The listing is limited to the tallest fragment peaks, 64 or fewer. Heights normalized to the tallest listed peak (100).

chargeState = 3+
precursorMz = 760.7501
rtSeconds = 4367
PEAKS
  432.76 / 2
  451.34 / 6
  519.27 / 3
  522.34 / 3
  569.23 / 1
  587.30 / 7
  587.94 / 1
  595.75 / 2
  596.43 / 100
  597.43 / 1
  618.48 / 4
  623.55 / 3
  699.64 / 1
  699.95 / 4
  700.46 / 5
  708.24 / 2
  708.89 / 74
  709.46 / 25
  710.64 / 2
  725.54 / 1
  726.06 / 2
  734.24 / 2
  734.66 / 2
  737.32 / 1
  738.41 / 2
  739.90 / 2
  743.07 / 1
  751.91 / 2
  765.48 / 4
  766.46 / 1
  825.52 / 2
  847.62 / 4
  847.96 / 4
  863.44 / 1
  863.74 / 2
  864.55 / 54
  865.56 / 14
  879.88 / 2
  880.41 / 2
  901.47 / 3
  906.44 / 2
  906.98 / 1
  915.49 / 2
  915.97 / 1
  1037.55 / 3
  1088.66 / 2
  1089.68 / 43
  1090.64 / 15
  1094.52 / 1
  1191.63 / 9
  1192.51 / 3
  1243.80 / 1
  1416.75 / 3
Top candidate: [+304.2071]-EAIFVPQPGPDSDTAK[+304.2071]
Probability: 99%
PTMs: a TMTpro tag on the N-terminus and a TMTpro tag on K16
Elemental formula: C90[13C]14H164N20[15N]4O32
Explained intensity: 80%
Bonds covered: 8 of 15
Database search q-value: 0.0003
Protein: Oligoribonuclease (orn, A0A291Q897)
Location: 174-189
Taxon: Streptomyces formicae
Order not fixed by the main ion series: E1-I3, P6-Q7, P8-G9, P10-D13
Identified fragments: 596.43 is y9++ | 708.89 is y11++ | 864.55 is b5 | 1089.68 is b7 | 1090.64 is b7 isotope | 865.56 is b5 isotope | 1191.63 is y9 | 587.30 is y9-H2O++ | 451.34 is y1 | 699.95 is y11-H2O++ | 765.48 is b4 | 618.48 is b3 | 519.27 is y7++ | 522.34 is y2 | 1192.51 is y9 isotope | 1416.75 is y11 | 623.55 is y3 | 1037.55 is y7 | 906.44 is b15-H2O++ | 766.46 is b4 isotope

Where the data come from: Sample origin: Streptomyces formicae. Peptides were generated by digestion with trypsin. Mass spectrometer: Orbitrap Eclipse. Fragmentation method: CID. Fragment tolerance: 0.5 m/z.